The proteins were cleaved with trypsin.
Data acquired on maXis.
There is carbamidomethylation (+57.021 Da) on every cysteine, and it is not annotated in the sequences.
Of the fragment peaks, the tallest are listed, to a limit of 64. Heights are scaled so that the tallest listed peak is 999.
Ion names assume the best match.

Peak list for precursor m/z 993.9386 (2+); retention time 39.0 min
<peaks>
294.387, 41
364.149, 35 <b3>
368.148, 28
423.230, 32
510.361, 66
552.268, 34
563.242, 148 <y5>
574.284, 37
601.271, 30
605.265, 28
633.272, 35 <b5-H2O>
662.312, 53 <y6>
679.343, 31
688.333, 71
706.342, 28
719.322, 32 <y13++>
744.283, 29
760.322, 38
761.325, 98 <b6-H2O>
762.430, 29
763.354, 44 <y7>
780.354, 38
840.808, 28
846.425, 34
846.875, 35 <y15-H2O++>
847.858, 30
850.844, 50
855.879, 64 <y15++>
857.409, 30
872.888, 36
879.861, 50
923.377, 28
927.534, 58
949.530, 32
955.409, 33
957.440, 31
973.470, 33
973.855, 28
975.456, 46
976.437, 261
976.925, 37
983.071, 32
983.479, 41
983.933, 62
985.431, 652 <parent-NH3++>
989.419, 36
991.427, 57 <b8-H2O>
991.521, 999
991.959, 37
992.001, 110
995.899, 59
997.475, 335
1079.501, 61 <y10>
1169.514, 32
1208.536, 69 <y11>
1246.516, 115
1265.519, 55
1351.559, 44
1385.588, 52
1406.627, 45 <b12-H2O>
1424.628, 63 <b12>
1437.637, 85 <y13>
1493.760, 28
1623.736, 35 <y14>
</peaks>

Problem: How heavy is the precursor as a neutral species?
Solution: That works out to 1985.863 Da: (m/z − 1.00728) × 2.

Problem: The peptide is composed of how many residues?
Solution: 17 residues.

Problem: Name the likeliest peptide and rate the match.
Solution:
* FESWTQETNTTVSEDGR (confidence 99%)

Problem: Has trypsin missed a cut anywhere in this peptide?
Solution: None.

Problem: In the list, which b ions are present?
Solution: b3 and b12.

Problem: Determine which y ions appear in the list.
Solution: y5, y6, y7, y10, y11, y13, y14 and y15.

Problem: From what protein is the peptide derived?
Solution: Villin-4 (VLN4, O65570), residues 341 to 357 (not unique: other genes encoding it, 1).